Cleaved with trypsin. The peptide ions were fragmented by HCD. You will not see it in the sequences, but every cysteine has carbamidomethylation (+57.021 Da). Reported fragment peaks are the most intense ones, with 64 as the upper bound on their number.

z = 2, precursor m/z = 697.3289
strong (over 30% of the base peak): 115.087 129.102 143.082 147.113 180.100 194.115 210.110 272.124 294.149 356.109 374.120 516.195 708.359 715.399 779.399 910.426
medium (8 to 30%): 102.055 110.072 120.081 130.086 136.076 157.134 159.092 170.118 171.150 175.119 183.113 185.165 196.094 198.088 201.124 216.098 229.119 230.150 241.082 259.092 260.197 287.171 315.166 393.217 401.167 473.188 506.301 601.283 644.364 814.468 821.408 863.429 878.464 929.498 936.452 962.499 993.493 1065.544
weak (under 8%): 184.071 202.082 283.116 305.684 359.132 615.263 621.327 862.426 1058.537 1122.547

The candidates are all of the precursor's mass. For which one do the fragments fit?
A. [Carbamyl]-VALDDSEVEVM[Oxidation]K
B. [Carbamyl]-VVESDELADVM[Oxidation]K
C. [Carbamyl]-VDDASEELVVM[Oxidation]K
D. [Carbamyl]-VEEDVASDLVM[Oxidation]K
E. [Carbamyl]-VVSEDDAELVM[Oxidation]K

Answer: D
Count the b and y ions that match: 5 for A, 6 for B, 4 for C, 14 for D and 7 for E.

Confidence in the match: 90%
Fragment assignments:
102.06 → Imm-E
115.09 → a1
129.10 → y1-H2O
130.09 → y1-NH3
143.08 → b1
147.11 → y1
230.15 → y2-CH4SO
272.12 → b2
294.15 → y2
356.11 → int EED-H2O
374.12 → int EED
393.22 → y3
401.17 → b3
473.19 → int EEDV
506.30 → y4
516.20 → b4
615.26 → b5
621.33 → y5
644.36 → y6-CH4SO
708.36 → y6
715.40 → y7-CH4SO
779.40 → y7
814.47 → y8-CH4SO
878.46 → y8
929.50 → y9-CH4SO
993.49 → y9
1058.54 → y10-CH4SO